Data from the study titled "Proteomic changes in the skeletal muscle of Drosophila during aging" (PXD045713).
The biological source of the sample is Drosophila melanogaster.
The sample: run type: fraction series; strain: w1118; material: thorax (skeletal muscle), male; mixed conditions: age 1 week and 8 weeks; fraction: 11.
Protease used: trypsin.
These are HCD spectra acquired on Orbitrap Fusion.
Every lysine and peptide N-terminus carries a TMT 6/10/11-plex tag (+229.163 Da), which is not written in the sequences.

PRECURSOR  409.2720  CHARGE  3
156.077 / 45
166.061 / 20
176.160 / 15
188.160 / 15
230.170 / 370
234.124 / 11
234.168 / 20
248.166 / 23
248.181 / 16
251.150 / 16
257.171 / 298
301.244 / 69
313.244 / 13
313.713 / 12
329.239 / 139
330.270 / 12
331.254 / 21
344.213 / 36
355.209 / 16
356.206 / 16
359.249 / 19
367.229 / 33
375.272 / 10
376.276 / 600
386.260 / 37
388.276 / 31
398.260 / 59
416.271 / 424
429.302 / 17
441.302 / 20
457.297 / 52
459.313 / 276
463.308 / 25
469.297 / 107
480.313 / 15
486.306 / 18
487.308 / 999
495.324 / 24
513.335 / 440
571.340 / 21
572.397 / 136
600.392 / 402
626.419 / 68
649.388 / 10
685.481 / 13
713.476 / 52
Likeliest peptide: VSAIIHK 99%
Modified residues: only the fixed ones
Calculated monoisotopic mass: 1224.7960 Da
Mass error: -1.5 ppm
Matched intensity: 89%
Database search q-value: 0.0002
From protein: Serpin 4 (Spn42Da, Q7K8Y5)
Position in protein: 344-350
Measured neutral mass: 1224.794 Da
Order not fixed by the main ion series: none
Fragment matches: 230.170 is whole tag; 251.150 is IH internal; 257.171 is y2(2+); 301.244 is a1; 313.713 is y3(2+); 329.239 is b1; 359.249 is y1-NH3; 376.276 is y1; 388.276 is a2; 398.260 is b2-H2O; 416.271 is b2; 459.313 is a3; 469.297 is b3-H2O; 487.308 is b3; 495.324 is y2-H2O; 513.335 is y2; 572.397 is a4; 600.392 is b4; 626.419 is y3; 685.481 is a5; 713.476 is b5